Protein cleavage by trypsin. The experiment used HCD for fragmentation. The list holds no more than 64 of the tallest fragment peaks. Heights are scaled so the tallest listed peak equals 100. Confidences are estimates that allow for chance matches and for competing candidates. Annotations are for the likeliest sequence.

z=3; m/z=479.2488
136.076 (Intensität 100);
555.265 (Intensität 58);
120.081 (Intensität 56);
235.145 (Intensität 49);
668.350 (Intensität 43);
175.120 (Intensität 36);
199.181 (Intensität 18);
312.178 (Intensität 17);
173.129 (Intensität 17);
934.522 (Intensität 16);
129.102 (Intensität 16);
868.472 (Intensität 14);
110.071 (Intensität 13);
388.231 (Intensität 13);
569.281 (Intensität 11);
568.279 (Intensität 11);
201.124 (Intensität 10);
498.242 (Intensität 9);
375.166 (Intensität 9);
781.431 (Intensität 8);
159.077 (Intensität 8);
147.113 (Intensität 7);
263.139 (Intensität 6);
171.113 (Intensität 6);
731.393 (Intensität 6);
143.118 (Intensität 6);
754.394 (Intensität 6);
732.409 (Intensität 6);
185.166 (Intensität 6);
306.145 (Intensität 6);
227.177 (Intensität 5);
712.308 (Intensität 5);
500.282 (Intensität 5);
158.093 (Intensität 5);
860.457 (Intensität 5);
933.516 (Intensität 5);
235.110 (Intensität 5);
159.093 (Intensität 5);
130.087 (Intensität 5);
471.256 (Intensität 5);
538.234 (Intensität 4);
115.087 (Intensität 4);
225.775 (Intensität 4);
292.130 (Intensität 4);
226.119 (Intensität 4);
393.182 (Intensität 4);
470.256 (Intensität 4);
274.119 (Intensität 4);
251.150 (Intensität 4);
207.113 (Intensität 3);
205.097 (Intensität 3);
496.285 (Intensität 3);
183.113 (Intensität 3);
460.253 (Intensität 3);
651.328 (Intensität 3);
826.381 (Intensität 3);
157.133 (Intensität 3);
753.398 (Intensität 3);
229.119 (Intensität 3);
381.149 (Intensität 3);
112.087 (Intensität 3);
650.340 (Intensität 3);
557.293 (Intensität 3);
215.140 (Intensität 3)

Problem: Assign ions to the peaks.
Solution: 175.120 [y1]; 312.178 [y2]; 498.242 [y4]; 555.265 [y5]; 668.350 [y6]; 781.431 [y7]; 868.472 [y8]; 263.139 [b2]; 568.279 [b5]; 158.093 [y1-NH3]; 538.234 [y5-NH3]; 650.340 [y6-H2O]; 651.328 [y6-NH3]; 235.145 [a2]; 143.118 [internal IG-CO]; 159.077 [internal TG]; 171.113 [internal IG]; 173.129 [internal VT-CO]; 183.113 [internal VT-H2O]; 199.181 [internal II-CO]; 201.124 [internal VT]; 205.097 [internal GF]; 207.113 [internal FS-CO]; 227.177 [internal II]; 235.110 [internal FS]; 274.119 [internal GFS-H2O]; 292.130 [internal GFS]; 306.145 [internal TGF]; 110.071 [immonium H]; 112.087 [immonium R-NH3]; 120.081 [immonium F]; 136.076 [immonium Y]

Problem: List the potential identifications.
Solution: YVTGFSIIGGEHR - high, 99%